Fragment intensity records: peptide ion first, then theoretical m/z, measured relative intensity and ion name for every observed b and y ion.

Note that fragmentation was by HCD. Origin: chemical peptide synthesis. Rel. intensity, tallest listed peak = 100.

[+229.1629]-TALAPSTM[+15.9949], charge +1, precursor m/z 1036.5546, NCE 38
166.053 5 y1+
267.101 7 y2+
331.218 25 b1+
354.133 2 y3+
402.255 73 b2+
451.186 9 y4+
515.339 100 b3+
522.223 2 y5+
586.376 67 b4+
683.429 1 b5+
770.461 3 b6+
871.509 2 b7+

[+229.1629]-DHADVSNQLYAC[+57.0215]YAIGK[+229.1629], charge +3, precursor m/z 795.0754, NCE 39
241.632 8 b2++
277.150 7 b3++
334.664 100 b4++
345.197 45 b1+
376.276 38 y1+
384.198 32 b5++
427.714 24 b6++
433.297 86 y2+
482.256 24 b2+
484.735 36 b7++
546.381 38 y3+
548.765 59 b8++
553.293 16 b3+
605.307 11 b9++
617.418 31 y4+
668.320 58 b4+
686.838 2 b10++
767.389 19 b5+
780.482 11 y5+
854.421 9 b6+
940.512 7 y6+
968.464 15 b7+
1011.549 6 y7+
1096.522 8 b8+
1174.613 3 y8+
1209.606 3 b9+

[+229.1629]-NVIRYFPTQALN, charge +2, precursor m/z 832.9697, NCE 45
133.061 48 y1+
246.145 12 y2+
344.213 78 b1+
443.282 100 b2+
511.803 14 b6++
556.366 41 b3+
560.329 9 b7++
610.853 13 b8++
643.341 2 y6+
674.882 19 b9++
710.401 2 b10++
712.467 11 b4+
875.530 3 b5+
1022.598 5 b6+
1220.699 3 b8+
1348.757 3 b9+

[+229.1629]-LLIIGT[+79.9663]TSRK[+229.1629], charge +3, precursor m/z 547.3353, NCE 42
266.692 2 y2++
310.208 2 y3++
343.254 100 b1+
360.732 8 y4++
376.276 23 y1+
456.338 52 b2+
569.422 28 b3+
682.506 8 b4+
739.528 2 b5+

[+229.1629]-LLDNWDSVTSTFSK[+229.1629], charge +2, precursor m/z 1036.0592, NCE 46
343.254 100 b1+
376.276 28 y1+
456.338 27 b2+
463.308 28 y2+
571.365 71 b3+
610.376 12 y3+
685.408 22 b4+
711.424 6 y4+
798.456 7 y5+
871.488 4 b5+
899.504 5 y6+
986.514 17 b6+
1073.547 5 b7+
1085.604 2 y8+
1172.615 1 b8+

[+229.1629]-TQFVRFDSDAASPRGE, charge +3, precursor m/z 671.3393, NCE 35
205.082 6 y2+
331.218 8 b1+
431.261 19 b5++
458.236 15 y4+
459.276 17 b2+
545.268 11 y5+
562.309 81 b7++
606.345 35 b3+
616.305 15 y6+
663.338 100 b9++
687.342 80 y7+
698.857 23 b10++
705.413 15 b4+
734.375 22 b11++
777.891 31 b12++
802.369 6 y8+
841.400 7 y15++
889.401 39 y9+
1004.428 9 y10+
1151.496 8 y11+

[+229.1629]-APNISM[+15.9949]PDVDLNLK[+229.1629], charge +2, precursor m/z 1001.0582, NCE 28
301.207 100 b1+
376.276 41 y1+
398.260 4 b2+
489.360 18 y2+
512.303 13 b3+
571.835 3 y8++
603.403 17 y3+
625.387 32 b4+
712.419 19 b5+
716.487 56 y4+
831.514 15 y5+
850.958 65 y13++
859.455 29 b6+
930.582 30 y6+
1045.609 3 y7+
1071.534 12 b8+
1142.662 40 y8+
1170.603 2 b9+
1285.630 12 b10+
1289.697 4 y9+
1376.729 8 y10+
1398.714 2 b11+
1489.813 2 y11+
1625.841 2 b13+
1700.909 6 y13+

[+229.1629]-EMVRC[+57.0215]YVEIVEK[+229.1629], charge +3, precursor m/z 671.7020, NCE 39
359.213 23 b1+
373.215 26 b4++
376.276 76 y1+
453.230 12 b5++
490.253 20 b2+
505.318 70 y2+
534.762 16 b6++
584.296 13 b7++
589.322 19 b3+
604.387 72 y3+
648.818 100 b8++
705.360 36 b9++
712.892 3 y9++
717.471 36 y4+
745.423 4 b4+
754.894 18 b10++
762.426 3 y10++
819.415 14 b11++
827.947 13 y11++
846.513 28 y5+
945.582 10 y6+
1068.517 2 b6+
1108.645 3 y7+
1167.585 3 b7+
1268.676 7 y8+
1296.628 12 b8+
1409.712 3 b9+
1508.780 2 b10+
1637.823 2 b11+

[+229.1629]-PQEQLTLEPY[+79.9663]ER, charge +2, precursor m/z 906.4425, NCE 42
175.119 96 y1+
304.162 12 y2+
327.223 2 b1+
455.282 33 b2+
584.324 42 b3+
644.244 100 y4+
712.383 59 b4+
825.467 28 b5+
886.371 9 y6+
926.514 31 b6+
987.418 11 y7+
1039.599 9 b7+
1100.502 8 y8+
1168.641 13 b8+

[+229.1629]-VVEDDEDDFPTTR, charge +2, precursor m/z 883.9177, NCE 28
175.119 18 y1+
329.239 28 b1+
428.307 14 b2+
474.267 12 y4+
557.350 7 b3+
621.336 100 y5+
672.377 21 b4+
736.362 21 y6+
787.404 20 b5+
980.432 14 y8+
1031.473 18 b7+
1095.459 9 y9+
1146.500 57 b8+
1293.568 16 b9+
1339.528 8 y11+
1438.597 17 y12+

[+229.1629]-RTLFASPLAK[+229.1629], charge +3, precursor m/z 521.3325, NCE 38
193.639 2 b1++
244.163 5 b2++
280.702 1 y3++
300.705 4 b3++
329.228 36 y4++
372.744 4 y5++
374.239 15 b4++
376.276 34 y1+
386.271 2 b1+
409.758 23 b5++
447.313 100 y2+
453.274 43 b6++
501.800 15 b7++
558.342 13 b8++
560.397 38 y3+
593.861 4 b9++
600.403 2 b3+
657.450 31 y4+
744.482 6 y5+
747.471 5 b4+
815.519 2 y6+
818.509 5 b5+
905.541 9 b6+
1115.677 1 b8+

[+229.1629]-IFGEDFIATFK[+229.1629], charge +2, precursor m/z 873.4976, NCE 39
343.254 100 b1+
376.276 62 y1+
490.323 33 b2+
523.344 45 y2+
547.344 16 b3+
624.392 51 y3+
676.387 22 b4+
695.429 59 y4+
791.414 100 b5+
808.513 20 y5+
938.482 53 b6+
955.581 30 y6+
1051.566 32 b7+
1070.608 11 y7+
1122.603 23 b8+
1199.651 3 y8+
1223.651 10 b9+
1256.672 13 y9+
1370.719 2 b10+
1403.741 20 y10+

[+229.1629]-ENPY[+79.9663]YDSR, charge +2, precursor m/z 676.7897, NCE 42
175.119 19 y1+
262.151 100 y2+
359.213 25 b1+
377.178 3 y3+
473.256 41 b2+
540.241 2 y4+
570.308 4 b3+
813.338 4 b4+
880.324 5 y6+
994.367 2 y7+
1091.428 3 b6+

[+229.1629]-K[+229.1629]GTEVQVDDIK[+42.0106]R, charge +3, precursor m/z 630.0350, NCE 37
175.119 56 y1+
345.224 32 y2+
373.252 17 b3++
437.774 59 b4++
458.309 49 y3+
487.308 33 b5++
551.337 48 b6++
573.336 46 y4+
658.385 17 b8++
688.362 45 y5+
715.898 100 b9++
787.431 32 y6+
857.493 17 b11++
874.540 12 b4+
915.489 15 y7+
1014.558 11 y8+